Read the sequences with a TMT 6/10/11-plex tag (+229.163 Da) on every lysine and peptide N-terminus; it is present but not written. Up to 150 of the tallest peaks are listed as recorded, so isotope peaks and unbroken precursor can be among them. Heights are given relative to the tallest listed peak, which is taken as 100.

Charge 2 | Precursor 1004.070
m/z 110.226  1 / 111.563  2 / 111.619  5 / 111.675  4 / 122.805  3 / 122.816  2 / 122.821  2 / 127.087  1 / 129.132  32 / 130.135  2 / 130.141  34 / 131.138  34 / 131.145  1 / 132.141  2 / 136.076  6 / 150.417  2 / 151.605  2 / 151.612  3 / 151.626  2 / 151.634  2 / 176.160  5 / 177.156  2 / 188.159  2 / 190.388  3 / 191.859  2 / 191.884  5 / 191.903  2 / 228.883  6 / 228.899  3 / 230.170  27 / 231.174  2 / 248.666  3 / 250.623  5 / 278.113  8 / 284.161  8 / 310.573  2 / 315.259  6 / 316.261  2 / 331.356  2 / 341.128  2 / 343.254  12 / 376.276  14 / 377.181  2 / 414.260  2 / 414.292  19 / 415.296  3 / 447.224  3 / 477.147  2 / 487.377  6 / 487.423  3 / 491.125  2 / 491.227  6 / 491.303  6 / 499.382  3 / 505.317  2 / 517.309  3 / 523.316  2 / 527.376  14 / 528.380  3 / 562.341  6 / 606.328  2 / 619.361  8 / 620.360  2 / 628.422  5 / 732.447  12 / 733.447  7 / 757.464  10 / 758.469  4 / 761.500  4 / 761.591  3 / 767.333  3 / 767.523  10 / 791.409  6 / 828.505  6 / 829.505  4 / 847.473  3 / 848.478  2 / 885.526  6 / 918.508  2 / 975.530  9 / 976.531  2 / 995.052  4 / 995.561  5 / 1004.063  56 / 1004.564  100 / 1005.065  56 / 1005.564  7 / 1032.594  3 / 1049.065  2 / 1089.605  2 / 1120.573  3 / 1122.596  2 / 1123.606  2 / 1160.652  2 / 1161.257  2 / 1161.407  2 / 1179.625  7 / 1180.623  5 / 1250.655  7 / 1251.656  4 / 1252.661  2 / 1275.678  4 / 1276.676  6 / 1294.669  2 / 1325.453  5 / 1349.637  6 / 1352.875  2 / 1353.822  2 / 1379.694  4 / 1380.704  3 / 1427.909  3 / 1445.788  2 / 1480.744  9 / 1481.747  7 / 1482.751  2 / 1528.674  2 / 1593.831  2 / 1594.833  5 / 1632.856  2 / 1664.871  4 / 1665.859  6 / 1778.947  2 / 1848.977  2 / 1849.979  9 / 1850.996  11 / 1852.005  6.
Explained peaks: 376.276 -> y(1)+; 505.317 -> y(2)+; 1379.694 -> y(10)+; 1480.744 -> y(11)+; 1593.831 -> y(12)+; 1664.871 -> y(13)+; 343.254 -> b(1)+; 414.292 -> b(2)+; 527.376 -> b(3)+; 628.422 -> b(4)+; 315.259 -> a(1)+; 499.382 -> a(3)+; 995.052 -> precursor-H2O++; 995.561 -> precursor-NH3++; 1004.063 -> precursor++; 230.170 -> tag ion; 129.132 -> tag reporter; 130.135 -> tag reporter; 130.141 -> tag reporter; 131.138 -> tag reporter; 131.145 -> tag reporter; 132.141 -> tag reporter iso1; 231.174 -> tag ion iso1; 316.261 -> a(1)+ iso1; 415.296 -> b(2)+ iso1; 528.380 -> b(3)+ iso1; 1004.564 -> precursor++ iso1; 1005.065 -> precursor++ iso2; 1005.564 -> precursor++ iso3; 1380.704 -> y(10)+ iso1; 1481.747 -> y(11)+ iso1; 1482.751 -> y(11)+ iso2
Candidate peptides: {"LALTM[Oxidation]EVANRSAEK": 0.80}
Observed mass: 2006.125 Da

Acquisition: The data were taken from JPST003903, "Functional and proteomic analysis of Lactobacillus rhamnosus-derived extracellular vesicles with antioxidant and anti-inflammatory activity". Sample species: Lacticaseibacillus rhamnosus. Vesicles lysed in 8 M urea, reduced with DTT, alkylated with iodoacetamide, trypsin digested, C18 desalted, TMT 6-plex labelled and pooled; nano-LC on PepMap C18 50 cm, 180 min gradient, Orbitrap Exploris 480. Recorded for this sample: strain: BS-Pro-8 (KCTC 15876BP); material: bacterial vesicles (extracellular vesicles and cell-derived vesicles, pooled); method: TMT 6-plex, nano-LC C18, Orbitrap Exploris 480; tmt channels: extracellular vesicles and cell-derived vesicles. Enzyme used for proteolysis: trypsin. The experiment used HCD for fragmentation.